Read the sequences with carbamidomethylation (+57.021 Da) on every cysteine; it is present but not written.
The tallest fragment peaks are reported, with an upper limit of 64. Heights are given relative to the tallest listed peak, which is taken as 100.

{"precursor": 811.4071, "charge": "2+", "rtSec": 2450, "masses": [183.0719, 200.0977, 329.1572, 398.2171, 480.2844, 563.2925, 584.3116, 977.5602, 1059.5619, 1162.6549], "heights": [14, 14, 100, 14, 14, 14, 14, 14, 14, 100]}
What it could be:
1. AQEMVSSNPVVVFSK 0.90
Modifications: none
Molecular formula: C71H116N18O23S
Protein's organism: Vitis vinifera
Neutral mass: 1620.800 Da
Residues whose order the peaks leave open: A1-Q2, V5-V11, V12-K15
Identified fragments: b2-NH3 (183.0719) | b2 (200.0977) | b3 (329.1572) | y4 (480.2844) | y11 (1162.6549)

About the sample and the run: Species sampled: Vitis vinifera. The sample: material: leaf apoplastic fluid; extract: apoplastic proteins, methanol/ammonium acetate precipitated, in-gel trypsin digest. Protein digestion was performed with trypsin. These spectra were measured on TripleTOF 6600.